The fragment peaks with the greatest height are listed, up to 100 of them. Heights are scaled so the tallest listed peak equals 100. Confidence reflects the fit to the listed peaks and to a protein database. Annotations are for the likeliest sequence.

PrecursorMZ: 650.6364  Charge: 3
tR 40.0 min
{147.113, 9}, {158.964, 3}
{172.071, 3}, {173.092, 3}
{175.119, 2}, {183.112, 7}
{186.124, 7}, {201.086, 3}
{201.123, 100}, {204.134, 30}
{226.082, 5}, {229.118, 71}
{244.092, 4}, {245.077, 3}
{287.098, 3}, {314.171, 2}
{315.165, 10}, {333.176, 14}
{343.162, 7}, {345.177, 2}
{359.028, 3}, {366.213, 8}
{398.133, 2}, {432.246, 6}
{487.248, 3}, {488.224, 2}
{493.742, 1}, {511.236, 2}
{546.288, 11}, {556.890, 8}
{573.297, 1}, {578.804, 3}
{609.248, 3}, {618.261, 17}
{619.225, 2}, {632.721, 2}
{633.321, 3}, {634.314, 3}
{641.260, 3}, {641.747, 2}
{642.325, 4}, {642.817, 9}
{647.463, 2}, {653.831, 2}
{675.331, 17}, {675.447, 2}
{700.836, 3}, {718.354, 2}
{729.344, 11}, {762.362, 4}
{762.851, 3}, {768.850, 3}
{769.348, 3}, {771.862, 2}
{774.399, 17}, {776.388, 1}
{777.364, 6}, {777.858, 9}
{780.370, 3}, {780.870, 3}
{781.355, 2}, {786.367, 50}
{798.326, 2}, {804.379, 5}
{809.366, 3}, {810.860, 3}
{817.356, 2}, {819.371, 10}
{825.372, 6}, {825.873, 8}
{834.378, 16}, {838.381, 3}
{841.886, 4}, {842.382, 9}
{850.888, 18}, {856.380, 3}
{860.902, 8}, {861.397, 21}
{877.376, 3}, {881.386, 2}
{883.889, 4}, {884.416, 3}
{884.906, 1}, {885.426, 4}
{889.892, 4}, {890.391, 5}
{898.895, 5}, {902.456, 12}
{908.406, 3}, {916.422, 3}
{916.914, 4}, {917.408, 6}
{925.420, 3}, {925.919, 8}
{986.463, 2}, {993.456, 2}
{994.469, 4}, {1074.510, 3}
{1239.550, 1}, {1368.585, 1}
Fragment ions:
147.113,y1
204.134,y2
333.176,y3
432.246,y4
546.288,y5
675.331,y6
774.399,y7
902.456,y8
653.831,y10^2
718.354,y11^2
804.379,y13^2
861.397,y14^2
925.919,y15^2
229.118,b2
343.162,b3
809.366,b13^2
186.124,y2-H2O
885.426,y8-NH3
916.914,y15-H2O^2
917.408,y15-NH3^2
201.123,a2
315.165,a3
172.071,internal-NG
226.082,internal-EN-H2O
244.092,internal-EN
245.077,internal-DE
287.098,internal-NGD
Candidate peptides: {"VENGDENK(hex)QVENVEGK": "45%"}

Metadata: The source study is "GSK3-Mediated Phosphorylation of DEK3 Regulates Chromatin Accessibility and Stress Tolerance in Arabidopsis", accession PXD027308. This one is from Arabidopsis thaliana. Recorded for this sample: material: seedling nuclei; time: 10 days old; genotype: DEK3 T313D-GFP (phospho-mimic); treatment: GFP immunoprecipitation; extract: anti-GFP pull-down of cross-linked nuclear extract. The digestion used trypsin. These are HCD spectra acquired on Q Exactive.